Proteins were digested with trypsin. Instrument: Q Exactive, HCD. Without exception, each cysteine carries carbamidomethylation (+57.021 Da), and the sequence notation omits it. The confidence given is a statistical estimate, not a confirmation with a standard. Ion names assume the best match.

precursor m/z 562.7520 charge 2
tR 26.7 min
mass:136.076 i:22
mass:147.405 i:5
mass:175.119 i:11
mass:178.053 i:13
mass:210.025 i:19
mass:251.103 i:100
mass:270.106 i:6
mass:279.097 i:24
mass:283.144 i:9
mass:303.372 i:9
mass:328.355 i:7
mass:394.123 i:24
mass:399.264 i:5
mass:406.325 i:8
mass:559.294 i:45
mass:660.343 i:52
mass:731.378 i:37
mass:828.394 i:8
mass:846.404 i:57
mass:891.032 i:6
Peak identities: y1 = 175.119; y5 = 559.294; y6 = 660.343; y7 = 731.378; y8 = 846.404; b2 = 279.097; b3 = 394.123; y8-H2O = 828.394; a2 = 251.103; imm Y = 136.076
Putative IDs:
- DYDATGQQAR | very high, 99%
Modifications: none; Monoisotopic mass: 1123.4894 Da; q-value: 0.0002; Observed mass: 1123.489 Da; Stretches of unproven order: D1-Y2, G6-A9